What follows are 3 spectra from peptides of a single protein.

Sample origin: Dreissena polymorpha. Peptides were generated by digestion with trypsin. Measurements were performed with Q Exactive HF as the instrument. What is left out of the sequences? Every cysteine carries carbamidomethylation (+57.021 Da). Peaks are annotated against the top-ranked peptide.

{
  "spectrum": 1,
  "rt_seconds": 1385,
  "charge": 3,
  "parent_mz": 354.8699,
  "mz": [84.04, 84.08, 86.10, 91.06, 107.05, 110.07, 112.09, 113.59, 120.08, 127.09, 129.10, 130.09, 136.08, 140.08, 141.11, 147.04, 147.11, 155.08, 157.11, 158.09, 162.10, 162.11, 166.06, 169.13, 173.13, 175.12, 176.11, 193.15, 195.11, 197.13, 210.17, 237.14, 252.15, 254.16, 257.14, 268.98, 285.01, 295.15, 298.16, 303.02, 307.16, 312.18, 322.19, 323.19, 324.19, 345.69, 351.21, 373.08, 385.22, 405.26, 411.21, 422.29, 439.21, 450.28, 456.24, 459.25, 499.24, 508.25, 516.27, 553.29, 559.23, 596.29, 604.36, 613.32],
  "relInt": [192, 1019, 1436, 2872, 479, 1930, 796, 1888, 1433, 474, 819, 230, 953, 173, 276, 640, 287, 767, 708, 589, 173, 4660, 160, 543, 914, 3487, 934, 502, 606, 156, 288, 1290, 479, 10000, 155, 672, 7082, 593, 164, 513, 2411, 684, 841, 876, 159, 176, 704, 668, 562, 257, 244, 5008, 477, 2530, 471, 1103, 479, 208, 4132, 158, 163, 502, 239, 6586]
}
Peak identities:
- 175.12: y(1) +R
- 312.18: y(2) +H
- 459.25: y(3) +F
- 516.27: y(4) +G
- 613.32: y(5) +P
- 307.16: y(5)++
- 254.16: b(2) +RP
- 351.21: b(3) +P
- 176.11: b(3)++
- 450.28: b(4) +V
- 604.36: b(6) +PG
- 157.11: y(1)-H2O
- 158.09: y(1)-NH3
- 295.15: y(2)-NH3
- 499.24: y(4)-NH3
- 596.29: y(5)-NH3
- 237.14: b(2)-NH3
- 422.29: a(4)
- 127.09: internal PG-CO
- 155.08: internal PG
- 169.13: internal PV-CO
- 195.11: internal PP
- 197.13: internal PV
- 439.21: internal PGFH
- 110.07: imm. H
- 112.09: imm. R-NH3
- 120.08: imm. F
Peptide call: RPPVPGFHR [99%]

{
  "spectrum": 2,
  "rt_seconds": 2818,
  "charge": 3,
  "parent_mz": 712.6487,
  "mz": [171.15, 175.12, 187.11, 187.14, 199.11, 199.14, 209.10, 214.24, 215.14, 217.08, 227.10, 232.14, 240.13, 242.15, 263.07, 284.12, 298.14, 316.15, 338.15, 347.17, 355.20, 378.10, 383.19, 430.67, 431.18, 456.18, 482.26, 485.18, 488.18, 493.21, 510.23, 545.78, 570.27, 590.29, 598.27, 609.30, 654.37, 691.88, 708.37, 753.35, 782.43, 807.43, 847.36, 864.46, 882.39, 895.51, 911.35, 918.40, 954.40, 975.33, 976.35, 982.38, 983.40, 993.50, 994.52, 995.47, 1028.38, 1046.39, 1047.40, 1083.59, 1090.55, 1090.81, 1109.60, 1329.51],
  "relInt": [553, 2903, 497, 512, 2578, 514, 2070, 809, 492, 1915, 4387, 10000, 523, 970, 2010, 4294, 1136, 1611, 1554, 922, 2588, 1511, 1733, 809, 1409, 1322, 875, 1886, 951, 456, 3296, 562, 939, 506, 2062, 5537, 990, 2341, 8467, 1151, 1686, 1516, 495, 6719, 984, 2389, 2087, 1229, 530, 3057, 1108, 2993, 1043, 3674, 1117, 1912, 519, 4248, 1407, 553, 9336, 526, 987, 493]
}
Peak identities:
- 175.12: y(1) +R
- 232.14: y(2) +G
- 347.17: y(3) +D
- 510.23: y(4) +Y
- 609.30: y(5) +V
- 708.37: y(6) +V
- 807.43: y(7) +V
- 864.46: y(8) +G
- 993.50: y(9) +E
- 1090.55: y(10) +P
- 545.78: y(10)++
- 209.10: b(2) +AH
- 338.15: b(3) +E
- 485.18: b(4) +M[Oxidation]
- 598.27: b(5) +I
- 430.67: b(7)++ +DM[Oxidation]
- 488.18: b(8)++ +D
- 1046.39: b(9) +A
- 1329.51: b(12) +PEG
- 493.21: y(4)-NH3
- 911.35: b(8)-CH4SO
- 1028.38: b(9)-H2O
- 171.15: internal VV-CO
- 199.11: internal PE-CO
- 199.14: internal VV
- 227.10: internal PE
- 263.07: internal DM[Oxidation]
- 284.12: internal DAP
- 298.14: internal APE
- 378.10: internal DM[Oxidation]D
- 482.26: internal PEGVV
Peptide call: AHEM[Oxidation]IDM[Oxidation]DAPEGVVVYDGR [99%]

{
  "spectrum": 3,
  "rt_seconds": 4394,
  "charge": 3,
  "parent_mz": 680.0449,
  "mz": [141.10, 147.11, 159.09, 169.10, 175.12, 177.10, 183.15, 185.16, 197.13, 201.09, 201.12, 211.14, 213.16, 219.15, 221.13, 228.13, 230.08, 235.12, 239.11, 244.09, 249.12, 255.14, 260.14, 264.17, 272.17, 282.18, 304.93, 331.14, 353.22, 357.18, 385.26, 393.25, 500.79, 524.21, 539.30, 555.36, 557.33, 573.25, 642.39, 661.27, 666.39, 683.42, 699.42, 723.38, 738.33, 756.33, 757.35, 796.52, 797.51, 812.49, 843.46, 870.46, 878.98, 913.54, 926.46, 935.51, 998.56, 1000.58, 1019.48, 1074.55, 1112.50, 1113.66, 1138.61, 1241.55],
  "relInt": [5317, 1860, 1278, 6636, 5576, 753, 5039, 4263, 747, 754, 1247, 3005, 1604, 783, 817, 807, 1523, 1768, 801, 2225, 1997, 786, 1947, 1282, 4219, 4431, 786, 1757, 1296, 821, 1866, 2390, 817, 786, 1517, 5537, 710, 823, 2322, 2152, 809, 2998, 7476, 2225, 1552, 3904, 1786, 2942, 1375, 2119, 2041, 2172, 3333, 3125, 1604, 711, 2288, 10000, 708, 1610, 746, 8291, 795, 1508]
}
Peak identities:
- 175.12: y(1) +R
- 642.39: y(5)
- 699.42: y(6) +G
- 812.49: y(7) +L
- 913.54: y(8) +T
- 1000.58: y(9) +S
- 500.79: y(9)++
- 1113.66: y(10) +L
- 557.33: y(10)++
- 843.46: y(15)++
- 878.98: y(16)++ +A
- 935.51: y(17)++ +L
- 169.10: b(2) +AP
- 282.18: b(3) +L
- 353.22: b(4) +A
- 870.46: y(16)-NH3++
- 264.17: b(3)-H2O
- 141.10: a(2)
- 183.15: internal PL-CO
- 201.12: internal LS
- 211.14: internal PL
- 228.13: internal NI
- 244.09: internal EN
- 357.18: internal ENI
Peptide call: APLASEENILSTLGPKLER [99%]

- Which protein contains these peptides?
  Uncharacterized protein (DPMN_091589, A0A9D4R041).

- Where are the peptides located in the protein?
  RPPVPGFHR (389-397), AHEMIDMDAPEGVVVYDGR (714-732), APLASEENILSTLGPKLER (851-869).

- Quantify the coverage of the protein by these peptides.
  The coverage comes to 47 of 910 residues, or 5%.